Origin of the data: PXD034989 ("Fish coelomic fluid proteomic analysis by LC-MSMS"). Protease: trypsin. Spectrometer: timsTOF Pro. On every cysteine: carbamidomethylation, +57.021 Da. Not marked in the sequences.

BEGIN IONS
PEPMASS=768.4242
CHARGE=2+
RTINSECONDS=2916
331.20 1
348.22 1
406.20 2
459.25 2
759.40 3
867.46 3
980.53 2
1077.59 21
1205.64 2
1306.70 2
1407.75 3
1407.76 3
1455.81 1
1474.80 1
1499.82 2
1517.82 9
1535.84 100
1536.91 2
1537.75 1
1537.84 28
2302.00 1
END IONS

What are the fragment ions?
331.20 = b3, 459.25 = b4, 867.46 = y7, 980.53 = y8, 1077.59 = y9, 1205.64 = y10, 1306.70 = y11, 1407.75 = y12, 1535.84 = precursor

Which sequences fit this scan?
KTTQPLYELVTSR
Match confidence: 99%

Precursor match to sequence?
The m/z should be 768.4250 in theory, so the error is -1.1 ppm.

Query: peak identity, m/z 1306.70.
m/z 1306.70 corresponds to y11, i.e. the last 11 residues (TQPLYELVTSR), charge 1+.

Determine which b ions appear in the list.
b3 and b4.

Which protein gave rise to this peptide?
Complement component C8 beta chain (LOC116045616, A0A8D0AA01, Sander lucioperca), residues 465 to 477.